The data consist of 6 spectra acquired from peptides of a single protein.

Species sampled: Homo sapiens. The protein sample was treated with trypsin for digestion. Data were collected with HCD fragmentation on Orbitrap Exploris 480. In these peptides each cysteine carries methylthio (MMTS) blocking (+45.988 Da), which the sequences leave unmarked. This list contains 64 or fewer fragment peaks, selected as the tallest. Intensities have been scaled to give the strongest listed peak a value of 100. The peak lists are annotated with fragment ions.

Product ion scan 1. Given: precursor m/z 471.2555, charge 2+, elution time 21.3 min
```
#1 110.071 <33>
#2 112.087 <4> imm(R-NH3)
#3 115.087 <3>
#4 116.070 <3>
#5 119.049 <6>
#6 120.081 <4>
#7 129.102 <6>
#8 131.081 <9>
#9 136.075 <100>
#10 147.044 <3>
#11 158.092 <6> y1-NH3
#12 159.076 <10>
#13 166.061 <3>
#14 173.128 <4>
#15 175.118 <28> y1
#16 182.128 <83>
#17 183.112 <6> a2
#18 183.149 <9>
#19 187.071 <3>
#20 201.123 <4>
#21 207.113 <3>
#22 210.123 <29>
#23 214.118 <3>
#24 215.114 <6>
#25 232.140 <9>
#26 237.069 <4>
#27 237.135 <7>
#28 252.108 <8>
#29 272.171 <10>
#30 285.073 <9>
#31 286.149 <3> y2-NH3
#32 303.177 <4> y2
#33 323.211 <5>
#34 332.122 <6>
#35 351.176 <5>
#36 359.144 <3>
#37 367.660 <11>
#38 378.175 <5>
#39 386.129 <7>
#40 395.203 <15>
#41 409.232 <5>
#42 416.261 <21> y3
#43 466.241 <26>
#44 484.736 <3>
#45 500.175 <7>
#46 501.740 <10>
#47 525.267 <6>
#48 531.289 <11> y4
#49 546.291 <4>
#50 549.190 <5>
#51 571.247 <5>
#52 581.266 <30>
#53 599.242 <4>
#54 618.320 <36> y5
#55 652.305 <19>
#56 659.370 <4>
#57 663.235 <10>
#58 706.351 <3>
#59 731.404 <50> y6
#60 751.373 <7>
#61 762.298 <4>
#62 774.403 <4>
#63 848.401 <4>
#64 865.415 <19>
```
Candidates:
1. [Gln->pyro-Glu]-QVLSDLQR: high, 99%

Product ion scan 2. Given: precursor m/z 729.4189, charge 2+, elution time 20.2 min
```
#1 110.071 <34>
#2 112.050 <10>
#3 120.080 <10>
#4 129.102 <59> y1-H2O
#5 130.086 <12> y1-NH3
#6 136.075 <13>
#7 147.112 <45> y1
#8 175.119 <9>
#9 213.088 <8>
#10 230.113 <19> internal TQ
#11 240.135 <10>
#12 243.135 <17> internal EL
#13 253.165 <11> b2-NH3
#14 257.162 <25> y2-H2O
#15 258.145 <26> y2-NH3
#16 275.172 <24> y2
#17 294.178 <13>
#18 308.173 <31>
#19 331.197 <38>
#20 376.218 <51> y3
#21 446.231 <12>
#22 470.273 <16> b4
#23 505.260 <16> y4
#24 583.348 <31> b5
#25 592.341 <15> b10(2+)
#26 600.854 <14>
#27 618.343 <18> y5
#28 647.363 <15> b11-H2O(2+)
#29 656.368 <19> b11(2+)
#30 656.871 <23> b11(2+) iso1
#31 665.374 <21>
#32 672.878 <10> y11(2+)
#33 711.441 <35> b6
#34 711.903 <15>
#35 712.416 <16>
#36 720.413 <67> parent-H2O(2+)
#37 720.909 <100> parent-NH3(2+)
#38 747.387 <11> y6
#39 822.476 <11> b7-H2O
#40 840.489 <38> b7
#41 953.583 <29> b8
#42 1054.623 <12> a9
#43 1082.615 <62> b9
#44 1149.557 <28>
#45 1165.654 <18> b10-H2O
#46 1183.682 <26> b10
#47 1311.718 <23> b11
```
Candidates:
1. IRAELKEIETQK: high, 99%

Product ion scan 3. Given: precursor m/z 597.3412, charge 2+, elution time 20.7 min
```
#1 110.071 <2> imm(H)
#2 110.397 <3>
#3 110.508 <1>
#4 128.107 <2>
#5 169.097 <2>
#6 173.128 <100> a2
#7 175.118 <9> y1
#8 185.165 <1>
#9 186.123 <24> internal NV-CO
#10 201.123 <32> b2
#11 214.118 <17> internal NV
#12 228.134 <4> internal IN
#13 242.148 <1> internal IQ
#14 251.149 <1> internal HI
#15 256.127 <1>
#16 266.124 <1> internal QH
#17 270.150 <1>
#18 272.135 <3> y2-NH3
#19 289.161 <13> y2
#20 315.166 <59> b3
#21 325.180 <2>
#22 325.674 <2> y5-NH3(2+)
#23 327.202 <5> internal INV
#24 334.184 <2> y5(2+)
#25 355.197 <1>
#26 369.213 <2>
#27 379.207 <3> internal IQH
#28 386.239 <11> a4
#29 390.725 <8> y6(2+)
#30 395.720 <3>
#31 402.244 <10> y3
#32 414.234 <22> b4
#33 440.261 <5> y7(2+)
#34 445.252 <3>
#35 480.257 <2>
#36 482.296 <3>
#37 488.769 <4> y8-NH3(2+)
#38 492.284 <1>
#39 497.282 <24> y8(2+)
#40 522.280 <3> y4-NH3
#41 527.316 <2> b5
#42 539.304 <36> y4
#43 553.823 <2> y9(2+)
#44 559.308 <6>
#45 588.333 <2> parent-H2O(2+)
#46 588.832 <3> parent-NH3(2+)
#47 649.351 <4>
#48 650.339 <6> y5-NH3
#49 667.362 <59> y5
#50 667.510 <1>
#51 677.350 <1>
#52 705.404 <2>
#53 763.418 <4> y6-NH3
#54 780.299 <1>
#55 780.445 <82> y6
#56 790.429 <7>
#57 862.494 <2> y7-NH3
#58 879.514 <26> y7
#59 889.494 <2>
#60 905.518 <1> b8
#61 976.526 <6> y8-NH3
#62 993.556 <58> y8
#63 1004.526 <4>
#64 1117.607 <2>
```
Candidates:
1. SINVIQHINR: high, 99%

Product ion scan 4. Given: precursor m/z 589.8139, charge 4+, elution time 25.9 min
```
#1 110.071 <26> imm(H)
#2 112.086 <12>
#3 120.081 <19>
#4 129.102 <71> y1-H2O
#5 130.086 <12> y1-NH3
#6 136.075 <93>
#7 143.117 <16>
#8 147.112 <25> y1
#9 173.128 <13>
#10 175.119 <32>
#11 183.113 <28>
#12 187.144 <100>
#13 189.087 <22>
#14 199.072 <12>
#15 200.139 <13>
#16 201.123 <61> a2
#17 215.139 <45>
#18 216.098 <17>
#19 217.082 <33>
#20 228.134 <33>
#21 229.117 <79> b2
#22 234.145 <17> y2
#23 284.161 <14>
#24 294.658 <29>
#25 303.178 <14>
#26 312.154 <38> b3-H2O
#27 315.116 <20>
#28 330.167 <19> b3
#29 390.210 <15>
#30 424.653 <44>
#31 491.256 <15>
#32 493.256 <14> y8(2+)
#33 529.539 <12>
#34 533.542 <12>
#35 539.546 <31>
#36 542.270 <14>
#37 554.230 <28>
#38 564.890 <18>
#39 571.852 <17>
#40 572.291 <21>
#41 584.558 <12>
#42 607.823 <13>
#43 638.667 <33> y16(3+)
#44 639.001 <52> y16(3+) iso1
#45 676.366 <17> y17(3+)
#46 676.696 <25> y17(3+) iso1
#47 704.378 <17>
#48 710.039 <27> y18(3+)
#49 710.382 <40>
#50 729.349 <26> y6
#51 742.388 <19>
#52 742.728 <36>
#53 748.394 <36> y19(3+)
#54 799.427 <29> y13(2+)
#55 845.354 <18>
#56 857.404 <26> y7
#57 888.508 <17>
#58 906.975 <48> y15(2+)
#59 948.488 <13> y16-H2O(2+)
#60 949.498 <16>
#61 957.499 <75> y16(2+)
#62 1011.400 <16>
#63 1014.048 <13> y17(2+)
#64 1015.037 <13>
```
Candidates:
1. IDTLTSQLKELEKQEQTHSK: high, 99%

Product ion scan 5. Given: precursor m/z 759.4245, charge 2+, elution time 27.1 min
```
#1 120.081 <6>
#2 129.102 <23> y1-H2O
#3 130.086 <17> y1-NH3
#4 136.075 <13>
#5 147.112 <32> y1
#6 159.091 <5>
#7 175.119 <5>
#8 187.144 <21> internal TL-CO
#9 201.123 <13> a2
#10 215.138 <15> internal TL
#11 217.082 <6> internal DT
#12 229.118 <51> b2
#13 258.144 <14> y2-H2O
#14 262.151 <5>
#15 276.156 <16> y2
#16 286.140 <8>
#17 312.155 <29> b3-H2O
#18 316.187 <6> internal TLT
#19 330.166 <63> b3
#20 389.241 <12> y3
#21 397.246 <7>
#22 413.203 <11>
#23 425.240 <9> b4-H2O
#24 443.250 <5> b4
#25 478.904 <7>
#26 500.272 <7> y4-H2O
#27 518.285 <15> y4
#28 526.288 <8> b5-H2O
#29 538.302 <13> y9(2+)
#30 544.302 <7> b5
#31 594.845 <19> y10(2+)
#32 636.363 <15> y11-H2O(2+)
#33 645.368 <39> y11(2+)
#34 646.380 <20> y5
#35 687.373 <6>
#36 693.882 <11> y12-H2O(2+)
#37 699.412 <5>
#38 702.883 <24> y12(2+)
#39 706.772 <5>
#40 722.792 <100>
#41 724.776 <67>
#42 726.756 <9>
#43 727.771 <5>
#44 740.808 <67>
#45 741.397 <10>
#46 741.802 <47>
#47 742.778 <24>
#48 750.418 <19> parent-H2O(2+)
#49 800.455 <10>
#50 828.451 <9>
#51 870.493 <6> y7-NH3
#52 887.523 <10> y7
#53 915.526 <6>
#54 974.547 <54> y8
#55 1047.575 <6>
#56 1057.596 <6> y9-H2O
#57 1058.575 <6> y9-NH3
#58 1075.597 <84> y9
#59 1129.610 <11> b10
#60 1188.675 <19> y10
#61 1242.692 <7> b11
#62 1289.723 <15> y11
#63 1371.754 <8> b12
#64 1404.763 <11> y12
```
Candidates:
1. IDTLTSQLKELEK: high, 99%

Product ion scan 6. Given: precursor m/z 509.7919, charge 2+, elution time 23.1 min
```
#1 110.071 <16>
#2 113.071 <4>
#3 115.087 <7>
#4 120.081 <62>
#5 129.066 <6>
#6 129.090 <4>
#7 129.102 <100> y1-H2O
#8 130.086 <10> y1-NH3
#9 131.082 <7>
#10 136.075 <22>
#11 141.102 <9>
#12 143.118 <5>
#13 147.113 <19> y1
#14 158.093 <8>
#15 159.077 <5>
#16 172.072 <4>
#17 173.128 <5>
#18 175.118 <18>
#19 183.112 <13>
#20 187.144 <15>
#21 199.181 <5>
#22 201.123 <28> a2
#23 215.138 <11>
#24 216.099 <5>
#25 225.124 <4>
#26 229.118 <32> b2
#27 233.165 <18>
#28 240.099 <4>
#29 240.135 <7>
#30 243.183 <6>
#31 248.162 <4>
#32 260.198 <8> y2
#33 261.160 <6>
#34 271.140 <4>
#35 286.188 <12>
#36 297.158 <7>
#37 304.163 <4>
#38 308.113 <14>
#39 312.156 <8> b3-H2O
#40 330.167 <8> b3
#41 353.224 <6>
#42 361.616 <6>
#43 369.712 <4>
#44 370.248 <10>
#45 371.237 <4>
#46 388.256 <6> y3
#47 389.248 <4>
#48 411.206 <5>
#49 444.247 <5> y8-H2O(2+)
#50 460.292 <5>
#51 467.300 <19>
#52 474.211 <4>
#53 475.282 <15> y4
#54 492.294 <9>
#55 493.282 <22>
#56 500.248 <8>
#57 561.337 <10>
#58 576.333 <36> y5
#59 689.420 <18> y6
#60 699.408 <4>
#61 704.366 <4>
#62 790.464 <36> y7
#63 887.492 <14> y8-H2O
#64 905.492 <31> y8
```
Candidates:
1. IDTLTSQLK: high, 99%

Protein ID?
LINE-1 retrotransposable element ORF2 protein (O00370).

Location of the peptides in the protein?
QVLSDLQR (127-134), IDTLTSQLK (314-322), IDTLTSQLKELEK (314-326), IDTLTSQLKELEKQEQTHSK (314-333), IRAELKEIETQK (343-354), SINVIQHINR (579-588).

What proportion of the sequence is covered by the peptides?
Out of 1275 residues, 50; that is 4%.